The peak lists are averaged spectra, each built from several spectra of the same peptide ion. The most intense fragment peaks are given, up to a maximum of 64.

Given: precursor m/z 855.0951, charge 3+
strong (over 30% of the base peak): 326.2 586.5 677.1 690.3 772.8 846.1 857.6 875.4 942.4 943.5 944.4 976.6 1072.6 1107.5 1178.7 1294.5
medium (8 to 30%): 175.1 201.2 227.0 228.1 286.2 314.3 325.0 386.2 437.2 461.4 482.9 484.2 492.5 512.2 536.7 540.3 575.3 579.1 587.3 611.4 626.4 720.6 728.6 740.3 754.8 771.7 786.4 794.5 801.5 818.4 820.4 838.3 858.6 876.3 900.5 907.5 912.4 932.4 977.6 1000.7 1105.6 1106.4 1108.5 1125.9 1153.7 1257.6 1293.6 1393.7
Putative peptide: ASINPVETLFVVDAMTGQDAANTAK
Assignment confidence: 99%
Close rivals: none
Modifications: none; Calculated mass: 2562.2636 Da; Bond coverage: 11 of 24; Source protein: Signal recognition particle protein (ffh, P0AGD7); Organism: Escherichia coli
Peak assignments:
| m/z | ion |
|---|---|
| 201.2 | y2-NH3 |
| 386.2 | b4 |
| 575.3 | y6 |
| 586.5 | b11++ |
| 690.3 | y7 |
| 794.5 | b8-H2O or b15++ |
| 818.4 | y8 |
| 875.4 | y9 |
| 876.3 | y9 isotope |
| 907.5 | b9-H2O |
| 976.6 | y10 |
| 977.6 | y10 isotope |
| 1072.6 | b10 |
| 1107.5 | y11 |
| 1108.5 | y11 isotope |
| 1153.7 | b11-H2O |
| 1178.7 | y12 |
| 1293.6 | y13 |

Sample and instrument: This sample is of Escherichia coli origin. Fragmentation type: HCD. Fragment m/z values are accurate only to about 0.5.